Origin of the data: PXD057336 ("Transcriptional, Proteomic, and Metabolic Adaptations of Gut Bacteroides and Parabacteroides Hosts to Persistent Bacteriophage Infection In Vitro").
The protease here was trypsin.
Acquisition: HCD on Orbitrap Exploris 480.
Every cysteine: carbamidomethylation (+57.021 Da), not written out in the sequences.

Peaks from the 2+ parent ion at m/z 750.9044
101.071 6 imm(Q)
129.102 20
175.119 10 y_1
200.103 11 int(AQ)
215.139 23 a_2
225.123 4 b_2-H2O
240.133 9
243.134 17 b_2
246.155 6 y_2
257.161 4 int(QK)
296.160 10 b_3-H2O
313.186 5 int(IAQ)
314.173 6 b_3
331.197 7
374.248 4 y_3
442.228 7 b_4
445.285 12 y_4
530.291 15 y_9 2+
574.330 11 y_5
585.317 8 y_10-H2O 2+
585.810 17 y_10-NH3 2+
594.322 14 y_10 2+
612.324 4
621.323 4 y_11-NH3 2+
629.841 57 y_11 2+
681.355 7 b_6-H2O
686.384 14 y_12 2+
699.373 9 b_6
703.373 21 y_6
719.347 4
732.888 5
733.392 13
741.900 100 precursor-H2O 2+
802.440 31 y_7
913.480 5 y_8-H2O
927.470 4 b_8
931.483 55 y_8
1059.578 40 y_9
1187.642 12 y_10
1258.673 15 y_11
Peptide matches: {"EIAQKEVEEAKAR": "firm, 99%"}
Elemental formula: C63H109N19O23 | Error: -0.1 ppm | Intensity explained: 90% | Bonds covered: 12 of 12 | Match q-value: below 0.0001 | Residues the ladder does not order: none